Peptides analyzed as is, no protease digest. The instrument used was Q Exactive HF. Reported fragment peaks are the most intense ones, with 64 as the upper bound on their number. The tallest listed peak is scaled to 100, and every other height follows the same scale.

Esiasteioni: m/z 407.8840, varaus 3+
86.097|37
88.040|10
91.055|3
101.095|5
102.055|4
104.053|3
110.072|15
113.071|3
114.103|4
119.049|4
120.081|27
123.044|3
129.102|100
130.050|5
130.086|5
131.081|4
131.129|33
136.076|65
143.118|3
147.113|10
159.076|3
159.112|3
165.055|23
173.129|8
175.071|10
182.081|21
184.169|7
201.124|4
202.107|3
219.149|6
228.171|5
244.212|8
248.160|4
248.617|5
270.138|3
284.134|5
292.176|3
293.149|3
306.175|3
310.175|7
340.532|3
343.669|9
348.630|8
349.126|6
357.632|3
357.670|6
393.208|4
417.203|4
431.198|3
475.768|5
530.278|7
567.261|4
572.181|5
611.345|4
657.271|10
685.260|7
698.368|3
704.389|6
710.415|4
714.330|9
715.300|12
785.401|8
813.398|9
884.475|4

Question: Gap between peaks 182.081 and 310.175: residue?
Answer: The spacing of 128.094 matches lysine (K), whose residue mass is 128.095.

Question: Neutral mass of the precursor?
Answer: 1220.630 Da = 3 × (m/z − 1.00728).

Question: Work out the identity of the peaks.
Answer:
182.081,y1 +Y
310.175,y2 +K
340.532,y8^3+
248.617,b4^2+
567.261,b5 +A
284.134,b5^2+
714.330,b6 +F
357.670,b6^2+
813.398,b7 +V
293.149,y2-17
88.040,a1
175.071,a2
785.401,a7
110.072,imm(H)
120.081,imm(F)
136.076,imm(Y)

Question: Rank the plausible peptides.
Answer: DSHRAFVVKY
Confidence: very high
Lower-ranked matches: nothing close